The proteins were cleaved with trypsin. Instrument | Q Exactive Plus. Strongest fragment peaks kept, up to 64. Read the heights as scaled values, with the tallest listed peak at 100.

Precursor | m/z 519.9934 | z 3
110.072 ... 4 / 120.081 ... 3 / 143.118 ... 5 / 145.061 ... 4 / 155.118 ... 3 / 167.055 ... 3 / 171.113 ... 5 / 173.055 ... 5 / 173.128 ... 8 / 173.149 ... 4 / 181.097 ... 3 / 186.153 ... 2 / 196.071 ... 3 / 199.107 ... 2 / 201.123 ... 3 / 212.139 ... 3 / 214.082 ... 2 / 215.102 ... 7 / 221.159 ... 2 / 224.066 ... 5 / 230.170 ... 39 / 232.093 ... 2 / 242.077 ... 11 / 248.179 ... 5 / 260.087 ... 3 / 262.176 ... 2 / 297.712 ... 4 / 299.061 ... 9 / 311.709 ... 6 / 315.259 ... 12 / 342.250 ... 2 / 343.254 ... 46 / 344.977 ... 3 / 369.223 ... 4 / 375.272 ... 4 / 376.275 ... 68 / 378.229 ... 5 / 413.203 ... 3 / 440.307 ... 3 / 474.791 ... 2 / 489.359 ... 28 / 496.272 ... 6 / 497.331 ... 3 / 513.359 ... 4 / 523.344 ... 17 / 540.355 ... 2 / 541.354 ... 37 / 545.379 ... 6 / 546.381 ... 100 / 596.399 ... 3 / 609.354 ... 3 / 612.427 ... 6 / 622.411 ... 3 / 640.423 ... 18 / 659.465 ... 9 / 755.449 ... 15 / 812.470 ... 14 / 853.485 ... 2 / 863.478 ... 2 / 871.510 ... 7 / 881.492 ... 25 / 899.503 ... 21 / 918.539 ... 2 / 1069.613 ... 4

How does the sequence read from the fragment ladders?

The uncharged mass of the precursor at m/z 519.9934 (3+) is 1556.958 Da.

y series read C-terminus first; origin at water plus a proton (19.018):
y1 376.275: +357.257 = K(+229.16)
y2 489.359: +113.084 = L/I
y3 546.381: +57.022 = G
y4 659.465: +113.084 = L/I
y? 918.539: +259.074 = an unresolved gap
Interval from the last y ion to the full peptide (MH+): 639.43 = an unresolved gap

b-ion series, N-terminus onward, starting at 1.007 (a proton):
b1 343.254: +342.247 = L/I with the terminal +229.16
b2 440.307: +97.053 = P
b3 541.354: +101.047 = T
b4 640.423: +99.069 = V
b5 755.449: +115.026 = D
b6 812.470: +57.021 = G
b7 899.503: +87.033 = S
b9 1069.613: +170.110 = a gap (could be A + V, or G + L/I, in either order)
Spacing between the final b ion and MH+ minus water: 470.34 = a gap (could be K(+229.16) + L/I, in either order)

It matches (tmt)-LPTVDGSLGLK(tmt), which is 1556.954 Da by calculation. The ladders do not distinguish L from I.

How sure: 99%
Peak labels:
int LG-CO 143.118
int GS 145.061
int LG 171.113
int DG 173.055
int TV-CO 173.128
int PT-H2O 181.097
int PT 199.107
int TV 201.123
int VD 215.102
whole tag 230.170
int DGS-H2O 242.077
int DGS 260.087
a1 315.259
b1 343.254
y1 376.275
int PTVD 413.203
b2 440.307
y2 489.359
a3 513.359
b3-H2O 523.344
b3 541.354
y3 546.381
a4 612.427
b4-H2O 622.411
b4 640.423
y4 659.465
b5 755.449
b6 812.470
a7 871.510
b7-H2O 881.492
b7 899.503
y7 918.539
b9 1069.613